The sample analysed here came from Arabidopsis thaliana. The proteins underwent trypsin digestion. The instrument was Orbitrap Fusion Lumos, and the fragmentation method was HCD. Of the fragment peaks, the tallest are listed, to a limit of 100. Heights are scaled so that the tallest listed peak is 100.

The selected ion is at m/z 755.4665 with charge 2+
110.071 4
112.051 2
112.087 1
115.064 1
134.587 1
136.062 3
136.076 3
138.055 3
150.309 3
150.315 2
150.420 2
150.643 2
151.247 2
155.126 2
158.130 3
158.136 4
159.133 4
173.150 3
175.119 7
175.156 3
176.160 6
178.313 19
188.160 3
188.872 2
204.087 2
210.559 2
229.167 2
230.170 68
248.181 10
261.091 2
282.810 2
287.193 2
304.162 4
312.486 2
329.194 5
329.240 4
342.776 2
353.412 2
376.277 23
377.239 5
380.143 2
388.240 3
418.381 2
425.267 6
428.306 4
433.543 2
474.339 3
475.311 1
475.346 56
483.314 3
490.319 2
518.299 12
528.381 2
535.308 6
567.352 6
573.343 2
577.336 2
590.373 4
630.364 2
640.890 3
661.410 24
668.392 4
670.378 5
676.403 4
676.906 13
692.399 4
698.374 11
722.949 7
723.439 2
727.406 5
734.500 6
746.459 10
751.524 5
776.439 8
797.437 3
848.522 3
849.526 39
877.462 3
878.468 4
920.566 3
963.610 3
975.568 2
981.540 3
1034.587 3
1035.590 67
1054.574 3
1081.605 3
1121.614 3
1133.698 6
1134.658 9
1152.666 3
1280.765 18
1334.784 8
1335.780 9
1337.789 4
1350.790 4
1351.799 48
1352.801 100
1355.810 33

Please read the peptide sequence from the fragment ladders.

Precursor at m/z 755.4665 and 2+, hence neutral mass 1508.918 Da.

y series, C-terminal end first, starting from the mass of water plus a proton (19.018):
y1 376.277: +357.259 = K(+229.16)
y2 475.346: +99.069 = V
y3 590.373: +115.027 = D
y4 661.410: +71.037 = A
y5 776.439: +115.029 = D
y6 1133.698: +357.259 = K(+229.16)
From the last y ion to the intact peptide (MH+): 376.23 = F with the terminal +229.16

b-ion series, N-terminus onward, starting at 1.007 (a proton):
b1 377.239: +376.232 = F with the terminal +229.16
b2 734.500: +357.261 = K(+229.16)
b3 849.526: +115.026 = D
b4 920.566: +71.040 = A
b5 1035.590: +115.024 = D
b6 1134.658: +99.068 = V
Spacing between the final b ion and MH+ minus water: 357.26 = K(+229.16)

The peptide matched here is [+229.1629]-FK[+229.1629]DADVK[+229.1629]; its mass is calculated as 1508.917 Da.

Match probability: 99%
Labelled peaks: cleaved tag = 230.170, b5 = 1035.590, y2 = 475.346, b3 = 849.526, y4 = 661.410, y1 = 376.277, b5++ = 518.299, precursor-H2O++ = 746.459, b6 = 1134.658, y5 = 776.439, b2 = 734.500, y6++ = 567.352, y6 = 1133.698, b1 = 377.239, y3 = 590.373, b4 = 920.566, y3-NH3 = 573.343